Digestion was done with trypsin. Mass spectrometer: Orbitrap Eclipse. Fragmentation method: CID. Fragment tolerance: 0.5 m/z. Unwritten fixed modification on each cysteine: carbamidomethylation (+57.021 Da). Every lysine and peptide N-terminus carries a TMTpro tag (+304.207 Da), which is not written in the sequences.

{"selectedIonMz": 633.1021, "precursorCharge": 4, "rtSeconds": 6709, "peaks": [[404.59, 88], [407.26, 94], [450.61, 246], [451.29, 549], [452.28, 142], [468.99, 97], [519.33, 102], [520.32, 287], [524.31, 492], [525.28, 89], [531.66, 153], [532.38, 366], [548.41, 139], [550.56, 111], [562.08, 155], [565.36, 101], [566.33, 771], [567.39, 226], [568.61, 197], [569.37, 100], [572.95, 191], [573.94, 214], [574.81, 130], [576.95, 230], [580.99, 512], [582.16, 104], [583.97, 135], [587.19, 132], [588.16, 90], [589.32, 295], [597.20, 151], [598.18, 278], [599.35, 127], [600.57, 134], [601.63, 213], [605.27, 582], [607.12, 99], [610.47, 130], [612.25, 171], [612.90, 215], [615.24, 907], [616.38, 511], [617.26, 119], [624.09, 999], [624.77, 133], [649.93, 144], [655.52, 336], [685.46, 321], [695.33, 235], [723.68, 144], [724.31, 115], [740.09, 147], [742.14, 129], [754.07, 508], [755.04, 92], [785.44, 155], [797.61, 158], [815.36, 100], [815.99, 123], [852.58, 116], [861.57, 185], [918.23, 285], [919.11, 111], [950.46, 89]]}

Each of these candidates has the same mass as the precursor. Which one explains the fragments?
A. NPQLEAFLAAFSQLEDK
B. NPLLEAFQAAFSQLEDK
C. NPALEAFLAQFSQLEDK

Choose C, NPALEAFLAQFSQLEDK. Matched fragment ions of the b and y series: 5 for A, 6 for B and 10 for C.

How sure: very high, 99%
Peak annotations: y2 at 566.33; y1 at 451.29; b8 2+ at 580.99; b11 2+ at 754.07; y9 2+ at 685.46; b14 2+ at 918.23; y3 at 695.33; y2 isotope at 567.39; b13 2+ at 861.57; b12 2+ at 797.61; y8 2+ at 649.93; y1 isotope at 452.28; b3 at 587.19; y10 2+ at 742.14; y11 2+ at 815.36